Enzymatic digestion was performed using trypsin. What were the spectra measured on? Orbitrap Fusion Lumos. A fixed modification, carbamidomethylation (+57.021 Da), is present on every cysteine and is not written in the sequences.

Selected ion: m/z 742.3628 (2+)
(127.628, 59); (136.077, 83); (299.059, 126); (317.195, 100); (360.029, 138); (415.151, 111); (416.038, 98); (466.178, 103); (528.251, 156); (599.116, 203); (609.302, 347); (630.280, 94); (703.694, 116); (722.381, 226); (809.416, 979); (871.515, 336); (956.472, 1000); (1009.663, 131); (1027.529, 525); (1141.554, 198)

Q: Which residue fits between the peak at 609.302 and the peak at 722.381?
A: Subtraction gives 113.079, which matches the residue mass of leucine or isoleucine (L/I) (113.084).

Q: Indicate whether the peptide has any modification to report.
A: Negative.

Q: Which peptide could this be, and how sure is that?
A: IDNNAFSIYEAAR
Posterior probability: 99%
Competing matches: none found

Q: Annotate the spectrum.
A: {"Imm-Y": 136.077, "y3": 317.195, "b5": 528.251, "y5": 609.302, "y6": 722.381, "y7": 809.416, "y8": 956.472, "y9": 1027.529, "y10": 1141.554}

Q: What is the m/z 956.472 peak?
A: m/z 956.472 is due to y8, that is, the last 8 residues (FSIYEAAR), charge 1+.

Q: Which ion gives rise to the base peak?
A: At m/z 956.472: y8, corresponding to the last 8 residues (FSIYEAAR), charge 1+.